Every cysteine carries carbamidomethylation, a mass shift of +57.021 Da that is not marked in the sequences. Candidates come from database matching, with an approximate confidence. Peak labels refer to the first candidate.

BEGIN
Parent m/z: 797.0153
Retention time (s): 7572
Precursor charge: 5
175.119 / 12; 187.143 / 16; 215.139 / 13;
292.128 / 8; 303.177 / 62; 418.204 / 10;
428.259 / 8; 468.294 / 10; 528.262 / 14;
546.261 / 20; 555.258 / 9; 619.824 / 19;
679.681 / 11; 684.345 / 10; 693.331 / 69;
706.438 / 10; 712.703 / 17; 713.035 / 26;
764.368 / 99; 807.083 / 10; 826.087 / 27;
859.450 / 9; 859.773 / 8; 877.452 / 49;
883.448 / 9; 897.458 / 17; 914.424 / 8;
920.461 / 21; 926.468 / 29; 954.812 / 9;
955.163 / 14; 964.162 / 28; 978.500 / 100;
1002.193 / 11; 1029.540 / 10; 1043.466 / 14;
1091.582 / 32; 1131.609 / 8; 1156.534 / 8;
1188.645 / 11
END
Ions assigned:
175.119,y1 +R
303.177,y2 +Q
418.204,y3 +D
546.261,y4 +Q
693.331,y5 +F
764.368,y6 +A
877.452,y7 +L
978.500,y8 +T
1091.582,y9 +I
528.262,b4
619.824,b11^2
684.345,b12^2 +E
883.448,b16^2
679.681,b18^3 +RD
712.703,b19^3 +V
807.083,b21^3 +PW
826.087,b22^3 +G
897.458,b24^3 +VD
926.468,b25^3 +S
964.162,b26^3 +L
859.450,y7-18
187.143,IT-28 internal
215.139,IT internal
428.259,LSAR internal
555.258,PWGVD internal
713.035,b19^3 M+1
Peptide matches:
1) RYAHLSARPADEIAVDRDVPWGVDSLITLAFQDQR (near certain, 99%)
PTMs: none
Intensity explained: 83%
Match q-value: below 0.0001
Protein: Fascin (FSCN1, Q16658)
Organism: Homo sapiens
Residues whose order the peaks leave open: R1-H4, L5-D11, I13-D16, R17-D18, P20-W21, V23-D24

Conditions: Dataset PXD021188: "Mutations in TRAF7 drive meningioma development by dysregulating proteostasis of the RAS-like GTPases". The sample was taken from Homo sapiens. The study asks how loss of the E3 ubiquitin ligase TRAF7, mutated in meningioma, rewires the proteome of primary meningeal cells. These shotgun proteome runs likely compare TRAF7 knockdown (shTRAF7) with GFP control knockdown (shGFP), in triplicate. Sample conditions: material: primary meningeal cells; extract: tryptic digest, total proteome. Proteins were digested with trypsin. Measurements were performed with Q Exactive HF as the instrument.